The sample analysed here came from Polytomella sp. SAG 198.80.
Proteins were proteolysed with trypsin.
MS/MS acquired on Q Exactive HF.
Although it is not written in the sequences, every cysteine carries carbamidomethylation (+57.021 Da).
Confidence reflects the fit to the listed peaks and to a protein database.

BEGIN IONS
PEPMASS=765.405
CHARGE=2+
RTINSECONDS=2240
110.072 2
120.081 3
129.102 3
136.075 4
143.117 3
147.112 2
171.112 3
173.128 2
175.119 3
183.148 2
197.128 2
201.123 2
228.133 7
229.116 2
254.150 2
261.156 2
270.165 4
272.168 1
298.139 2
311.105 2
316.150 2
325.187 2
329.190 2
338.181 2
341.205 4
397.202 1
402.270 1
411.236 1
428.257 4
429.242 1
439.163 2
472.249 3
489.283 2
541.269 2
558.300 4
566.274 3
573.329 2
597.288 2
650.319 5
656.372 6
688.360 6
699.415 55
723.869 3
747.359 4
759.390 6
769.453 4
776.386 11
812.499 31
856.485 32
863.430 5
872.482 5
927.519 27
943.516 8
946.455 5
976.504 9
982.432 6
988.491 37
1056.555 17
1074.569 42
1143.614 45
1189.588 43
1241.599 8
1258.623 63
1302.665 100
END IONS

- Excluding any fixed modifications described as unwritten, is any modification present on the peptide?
  No modification to report.

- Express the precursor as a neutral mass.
  Computed: 1528.795 Da. Method: (m/z − 1.00728) × 2.

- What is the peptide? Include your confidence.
  VQLDSMSLVEVGPR - firm

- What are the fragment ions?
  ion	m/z
y1	175.12
y2	272.17
y3	329.19
y4	428.26
y6	656.37
y7	769.45
y8	856.49
y10	1074.57
y11	1189.59
y12	1302.67
b2	228.13
b12	1258.62
y4-NH3	411.24
y10-H2O	1056.56
b12-NH3	1241.60
int(SL-CO)	173.13
int(SL)	201.12
int(LD)	229.12
int(VGP)	254.15
int(LDS-H2O)	298.14
int(LDS)	316.15

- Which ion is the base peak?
  For m/z 1302.665, the assignment is y12: the last 12 residues (LDSMSLVEVGPR), charge 1+.

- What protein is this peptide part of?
  Brix domain-containing protein (PPAR00522_LOCUS21075, A0A7S0VNY4, Polytomella parva), residues 210 to 223.

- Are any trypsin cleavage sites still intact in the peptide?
  None were missed.

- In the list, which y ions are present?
  y1, y2, y3, y4, y6, y7, y8, y10, y11 and y12.